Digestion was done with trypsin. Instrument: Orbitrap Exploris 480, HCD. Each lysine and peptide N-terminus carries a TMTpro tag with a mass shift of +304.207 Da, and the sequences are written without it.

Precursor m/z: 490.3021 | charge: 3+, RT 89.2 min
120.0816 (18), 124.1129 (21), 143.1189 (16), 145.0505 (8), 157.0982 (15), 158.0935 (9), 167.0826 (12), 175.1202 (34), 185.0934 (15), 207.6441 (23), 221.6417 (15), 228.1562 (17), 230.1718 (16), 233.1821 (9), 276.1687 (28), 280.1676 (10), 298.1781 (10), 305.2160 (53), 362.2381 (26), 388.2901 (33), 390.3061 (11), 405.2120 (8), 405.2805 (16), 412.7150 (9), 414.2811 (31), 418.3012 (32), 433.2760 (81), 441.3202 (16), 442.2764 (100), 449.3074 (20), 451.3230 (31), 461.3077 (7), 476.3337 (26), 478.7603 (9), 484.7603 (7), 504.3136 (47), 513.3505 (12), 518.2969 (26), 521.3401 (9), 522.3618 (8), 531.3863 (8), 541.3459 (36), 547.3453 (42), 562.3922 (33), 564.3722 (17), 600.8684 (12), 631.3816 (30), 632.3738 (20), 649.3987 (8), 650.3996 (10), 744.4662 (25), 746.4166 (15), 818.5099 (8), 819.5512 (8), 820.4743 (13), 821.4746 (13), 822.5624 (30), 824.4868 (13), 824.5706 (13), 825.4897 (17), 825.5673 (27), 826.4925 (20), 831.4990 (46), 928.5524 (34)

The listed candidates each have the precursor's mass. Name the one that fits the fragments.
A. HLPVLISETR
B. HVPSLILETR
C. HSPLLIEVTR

Selected: B, HVPSLILETR. A count of matched b and y ions gives 5 for A, 11 for B and 4 for C.

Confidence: 99%
Peak labels:
m/z 158.09: y1-17
m/z 175.12: y1
m/z 221.64: b1(2+)
m/z 276.17: y2
m/z 280.17: internal PSL-18
m/z 298.18: internal PSL
m/z 305.22: cleaved tag
m/z 405.21: y3
m/z 414.28: a1
m/z 442.28: b1
m/z 513.35: a2
m/z 518.30: y4
m/z 541.35: b2
m/z 631.38: y5
m/z 744.47: y6
m/z 831.50: y7
m/z 928.55: y8